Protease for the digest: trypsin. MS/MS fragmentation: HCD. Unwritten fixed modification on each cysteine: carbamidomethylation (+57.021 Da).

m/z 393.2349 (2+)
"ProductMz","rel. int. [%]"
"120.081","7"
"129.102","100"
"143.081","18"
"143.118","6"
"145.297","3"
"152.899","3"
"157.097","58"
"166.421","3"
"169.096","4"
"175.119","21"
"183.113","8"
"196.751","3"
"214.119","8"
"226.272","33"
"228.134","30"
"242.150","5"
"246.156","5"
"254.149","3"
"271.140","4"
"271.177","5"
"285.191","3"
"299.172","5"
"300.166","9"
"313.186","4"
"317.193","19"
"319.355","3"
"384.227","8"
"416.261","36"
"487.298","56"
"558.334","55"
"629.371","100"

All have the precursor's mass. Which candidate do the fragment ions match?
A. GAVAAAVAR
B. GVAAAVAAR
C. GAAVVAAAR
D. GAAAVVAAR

B - GVAAAVAAR.

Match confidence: very strong
Annotated peaks:
a2 129.10
y7 629.37
b2 157.10
y5 487.30
y6 558.33
y4 416.26
b3 228.13
y1 175.12
y3 317.19
internal-AA 143.08
y3-NH3 300.17
precursor-H2O^2 384.23
internal-AAA 214.12
y2 246.16
a4 271.18
internal-VAA 242.15
b4 299.17
internal-VAAA 313.19